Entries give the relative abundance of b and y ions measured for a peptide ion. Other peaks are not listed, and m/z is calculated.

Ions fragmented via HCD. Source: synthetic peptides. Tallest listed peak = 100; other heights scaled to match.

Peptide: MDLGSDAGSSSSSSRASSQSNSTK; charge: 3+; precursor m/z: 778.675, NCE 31
[147.113 7] = y1+
[247.075 67] = b2+
[248.160 7] = y2+
[335.193 8] = y3+
[360.159 11] = b3+
[449.235 6] = y4+
[536.267 7] = y5+
[663.816 4] = y13++
[664.326 6] = y6+
[707.332 10] = y14++
[750.848 12] = y15++
[751.358 17] = y7+
[794.364 15] = y16++
[822.875 62] = y17++
[858.393 53] = y18++
[909.427 4] = y9+
[915.907 41] = y19++
[959.423 50] = y20++
[987.933 100] = y21++
[1044.475 34] = y22++
[1101.989 19] = y23++
[1239.592 4] = y12+

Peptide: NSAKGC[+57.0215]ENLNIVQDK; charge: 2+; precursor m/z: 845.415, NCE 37
[147.113 33] = y1+
[202.082 90] = b2+
[262.140 87] = y2+
[273.119 44] = b3+
[390.198 66] = y3+
[431.180 15] = b8++
[458.236 17] = b5+
[487.722 13] = b9++
[489.267 100] = y4+
[544.743 11] = b10++
[601.285 11] = b11++
[602.351 31] = y5+
[618.266 12] = b6+
[709.359 23] = y12++
[716.394 38] = y6+
[744.877 11] = y13++
[747.309 15] = b7+
[788.393 4] = y14++
[829.478 15] = y7+
[861.352 23] = b8+
[943.521 18] = y8+
[974.436 20] = b9+
[1072.563 13] = y9+
[1088.479 35] = b10+
[1201.563 13] = b11+
[1232.594 10] = y10+
[1289.615 67] = y11+
[1417.710 15] = y12+

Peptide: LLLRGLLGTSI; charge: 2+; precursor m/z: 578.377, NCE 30
[132.102 73] = y1+
[219.134 100] = y2+
[227.175 17] = b2+
[320.182 6] = y3+
[377.203 6] = y4+
[390.279 3] = b7++
[418.789 3] = b8++
[469.313 6] = b9++
[496.361 9] = b4+
[512.829 3] = b10++
[553.382 8] = b5+
[666.466 32] = b6+
[779.550 67] = b7+
[816.494 5] = y8+
[836.572 37] = b8+
[929.578 26] = y9+
[937.619 58] = b9+
[1024.651 37] = b10+
[1042.662 9] = y10+

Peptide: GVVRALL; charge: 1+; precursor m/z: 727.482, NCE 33
[157.097 15] = b2+
[256.166 19] = b3+
[412.267 100] = b4+
[472.324 10] = y4+
[483.304 28] = b5+
[596.388 45] = b6+

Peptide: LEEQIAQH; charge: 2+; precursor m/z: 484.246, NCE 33
[156.077 100] = y1+
[243.134 93] = b2+
[284.135 26] = y2+
[298.661 4] = y5++
[355.172 98] = y3+
[372.177 9] = b3+
[468.257 45] = y4+
[500.235 14] = b4+
[596.315 19] = y5+
[725.358 73] = y6+
[854.400 39] = y7+

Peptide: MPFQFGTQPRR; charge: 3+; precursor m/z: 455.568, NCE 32
[175.119 16] = y1+
[229.101 2] = b2+
[329.193 1] = y5++
[357.704 10] = y6++
[376.169 4] = b3+
[428.273 4] = y3+
[431.238 36] = y7++
[495.267 57] = y8++
[568.802 100] = y9++
[617.328 82] = y10++
[714.401 3] = y6+
[861.469 3] = y7+

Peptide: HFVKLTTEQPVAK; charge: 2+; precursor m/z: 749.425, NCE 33
[147.113 14] = y1+
[218.150 26] = y2+
[285.135 100] = b2+
[384.203 22] = b3+
[414.271 41] = y4+
[542.793 26] = b9++
[591.319 14] = b10++
[625.382 12] = b5+
[873.468 31] = y8+
[986.552 29] = y9+
[1084.579 25] = b9+
[1114.647 26] = y10+
[1213.715 37] = y11+

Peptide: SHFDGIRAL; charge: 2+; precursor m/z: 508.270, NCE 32
[132.102 1] = y1+
[225.098 93] = b2+
[359.240 3] = y3+
[372.167 12] = b3+
[407.204 3] = b7++
[442.722 2] = b8++
[464.754 30] = y8++
[472.324 1] = y4+
[487.194 3] = b4+
[529.346 42] = y5+
[644.373 34] = y6+
[791.441 100] = y7+

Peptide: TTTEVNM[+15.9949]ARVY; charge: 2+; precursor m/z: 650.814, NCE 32
[182.081 17] = y1+
[203.103 60] = b2+
[281.150 7] = y2+
[304.150 4] = b3+
[385.187 2] = y6++
[433.193 16] = b4+
[434.721 5] = y7++
[437.251 19] = y3+
[508.288 33] = y4+
[510.743 3] = b9++
[532.261 3] = b5+
[549.766 3] = y9++
[560.277 2] = b10++
[655.323 22] = y5+
[769.366 100] = y6+
[868.435 75] = y7+
[997.477 43] = y8+
[1020.478 4] = b9+
[1098.525 64] = y9+
[1199.573 3] = y10+